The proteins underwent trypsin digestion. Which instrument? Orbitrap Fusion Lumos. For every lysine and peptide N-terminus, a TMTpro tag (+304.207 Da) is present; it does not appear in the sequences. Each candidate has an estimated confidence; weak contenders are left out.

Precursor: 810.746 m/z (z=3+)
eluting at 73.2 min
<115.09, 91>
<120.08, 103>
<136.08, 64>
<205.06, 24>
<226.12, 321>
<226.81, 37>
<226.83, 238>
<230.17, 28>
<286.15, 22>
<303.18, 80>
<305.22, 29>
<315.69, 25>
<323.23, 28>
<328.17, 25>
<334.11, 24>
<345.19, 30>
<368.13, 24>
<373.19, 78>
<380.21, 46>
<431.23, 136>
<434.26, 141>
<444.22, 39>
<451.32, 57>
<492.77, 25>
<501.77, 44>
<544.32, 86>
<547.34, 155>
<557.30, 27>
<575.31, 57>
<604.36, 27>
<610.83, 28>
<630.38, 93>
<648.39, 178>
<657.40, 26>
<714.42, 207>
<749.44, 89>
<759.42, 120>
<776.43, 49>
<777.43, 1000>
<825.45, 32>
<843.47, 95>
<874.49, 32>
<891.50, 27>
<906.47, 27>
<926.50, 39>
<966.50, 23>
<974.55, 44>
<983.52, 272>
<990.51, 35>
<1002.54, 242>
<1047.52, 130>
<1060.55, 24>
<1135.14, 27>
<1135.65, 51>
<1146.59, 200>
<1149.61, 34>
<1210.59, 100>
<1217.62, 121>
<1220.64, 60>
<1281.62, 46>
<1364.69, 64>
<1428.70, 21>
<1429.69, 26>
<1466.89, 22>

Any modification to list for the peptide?
Yes. Modification(s): oxidation on M11.

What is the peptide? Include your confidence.
EITEPQFAYGM[+15.9949]EGLLQQR [secure]

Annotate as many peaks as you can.
120.08 = imm F, 136.08 = imm Y, 205.06 = internal GM[+15.9949], 226.12 = internal PQ, 286.15 = y2-NH3, 303.18 = y2, 305.22 = cleaved tag, 334.11 = internal GM[+15.9949]E, 368.13 = internal YGM[+15.9949], 373.19 = internal PQF, 431.23 = y3, 434.26 = b1, 444.22 = internal PQFA, 544.32 = y4, 547.34 = b2, 630.38 = b3-H2O, 648.39 = b3, 657.40 = y5, 714.42 = y6, 749.44 = a4, 759.42 = b4-H2O, 777.43 = b4, 825.45 = y7-H2O, 843.47 = y7, 874.49 = b5, 926.50 = y8-CH4SO, 974.55 = a6, 983.52 = y9-CH4SO, 990.51 = y8, 1002.54 = b6, 1047.52 = y9, 1146.59 = y10-CH4SO, 1149.61 = b7, 1210.59 = y10, 1217.62 = y11-CH4SO, 1220.64 = b8, 1281.62 = y11, 1364.69 = y12-CH4SO, 1428.70 = y12

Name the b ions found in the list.
b1, b2, b3, b4, b5, b6, b7 and b8.

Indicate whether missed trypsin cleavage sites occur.
Missed sites: 0.